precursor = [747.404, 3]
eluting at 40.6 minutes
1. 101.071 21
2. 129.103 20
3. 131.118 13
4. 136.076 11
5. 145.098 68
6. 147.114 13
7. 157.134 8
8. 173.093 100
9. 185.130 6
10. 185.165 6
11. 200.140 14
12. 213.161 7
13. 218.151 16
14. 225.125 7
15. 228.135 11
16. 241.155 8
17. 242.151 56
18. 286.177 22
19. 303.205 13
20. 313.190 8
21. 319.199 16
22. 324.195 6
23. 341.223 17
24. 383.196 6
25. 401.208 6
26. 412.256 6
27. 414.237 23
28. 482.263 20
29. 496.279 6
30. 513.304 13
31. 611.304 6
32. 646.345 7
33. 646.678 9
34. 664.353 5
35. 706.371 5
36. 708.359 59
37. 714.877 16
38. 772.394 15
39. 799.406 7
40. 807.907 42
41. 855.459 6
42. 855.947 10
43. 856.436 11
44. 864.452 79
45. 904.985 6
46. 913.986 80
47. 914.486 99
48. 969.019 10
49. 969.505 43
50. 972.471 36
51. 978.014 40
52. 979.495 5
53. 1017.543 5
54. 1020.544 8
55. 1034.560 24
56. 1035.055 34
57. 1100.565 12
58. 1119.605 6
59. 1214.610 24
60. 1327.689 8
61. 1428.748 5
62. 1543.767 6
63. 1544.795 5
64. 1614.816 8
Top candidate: TALQVLADTLNKYTPEYTAK
Match confidence: secure
Fragment annotation:
- 147.114: y1
- 218.151: y2
- 319.199: y3
- 482.263: y4
- 611.304: y5
- 708.359: y6
- 972.471: y8
- 1100.565: y9
- 1214.610: y10
- 1327.689: y11
- 664.353: y11²⁺
- 1428.748: y12
- 714.877: y12²⁺
- 1543.767: y13
- 772.394: y13²⁺
- 1614.816: y14
- 807.907: y14²⁺
- 864.452: y15²⁺
- 913.986: y16²⁺
- 978.014: y17²⁺
- 1034.560: y18²⁺
- 173.093: b2
- 286.177: b3
- 414.237: b4
- 513.304: b5
- 129.103: y1-H2O
- 200.140: y2-H2O
- 904.985: y16-H2O²⁺
- 969.019: y17-H2O²⁺
- 969.505: y17-NH3²⁺
- 496.279: b5-NH3
- 145.098: a2
- 157.134: int. AL-CO
- 185.130: int. AL
- 185.165: int. VL-CO
- 213.161: int. VL
- 228.135: int. QV
- 242.151: int. LQ
- 313.190: int. ALQ
- 341.223: int. LQV
- 401.208: int. LADT
- 412.256: int. ALQV
- 101.071: imm. Q
- 136.076: imm. Y
- 914.486: y16²⁺ M+1
- 1035.055: y18²⁺ M+1

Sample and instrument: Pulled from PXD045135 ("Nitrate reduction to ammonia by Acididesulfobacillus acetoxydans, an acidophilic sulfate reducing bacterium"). Origin (species): Acididesulfobacillus acetoxydans. Sample conditions: strain: DSM 29876; material: cells; medium: anoxic basal medium with glycerol and yeast extract; time: mid-exponential phase; treatment: nitrate as electron acceptor (20 mM nitrate). The digest was prepared with trypsin. These are HCD spectra acquired on Orbitrap Exploris 480.